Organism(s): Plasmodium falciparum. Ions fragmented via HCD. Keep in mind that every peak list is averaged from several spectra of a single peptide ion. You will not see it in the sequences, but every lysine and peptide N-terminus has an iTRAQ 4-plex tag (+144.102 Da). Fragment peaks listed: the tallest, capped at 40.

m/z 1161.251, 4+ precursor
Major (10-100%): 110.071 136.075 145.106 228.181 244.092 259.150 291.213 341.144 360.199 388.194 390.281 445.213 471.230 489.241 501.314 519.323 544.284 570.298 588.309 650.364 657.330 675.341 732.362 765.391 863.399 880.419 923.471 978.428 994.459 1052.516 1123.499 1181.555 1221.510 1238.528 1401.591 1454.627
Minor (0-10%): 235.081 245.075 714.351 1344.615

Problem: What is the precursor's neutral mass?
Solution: The neutral mass is 4640.975 Da, from (m/z − 1.00728) × 4.

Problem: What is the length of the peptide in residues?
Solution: Peptide length = 34 residues.

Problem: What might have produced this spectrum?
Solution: NETVSGMDENFDNHPENYFKEEYYYDENDDMEVK
ID confidence: firm, 99%

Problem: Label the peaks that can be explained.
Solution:
291.21 y1
390.28 y2
519.32 y3
650.36 y4
765.39 y5
880.42 y6
994.46 y7
1123.50 y8
1238.53 y9
1401.59 y10
1454.63 y20^2
259.15 b1
388.19 b2
489.24 b3
588.31 b4
675.34 b5
732.36 b6
863.40 b7
978.43 b8
1221.51 b10
501.31 y3-H2O
471.23 b3-H2O
570.30 b4-H2O
657.33 b5-H2O
714.35 b6-H2O
360.20 a2
244.09 internal EN
245.08 internal DE
341.14 internal PEN
923.47 internal PENYFK
110.07 immonium H
136.08 immonium Y
145.11 whole tag

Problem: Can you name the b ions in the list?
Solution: b1, b2, b3, b4, b5, b6, b7, b8 and b10.

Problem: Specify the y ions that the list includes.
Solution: y1, y2, y3, y4, y5, y6, y7, y8, y9, y10 and y20.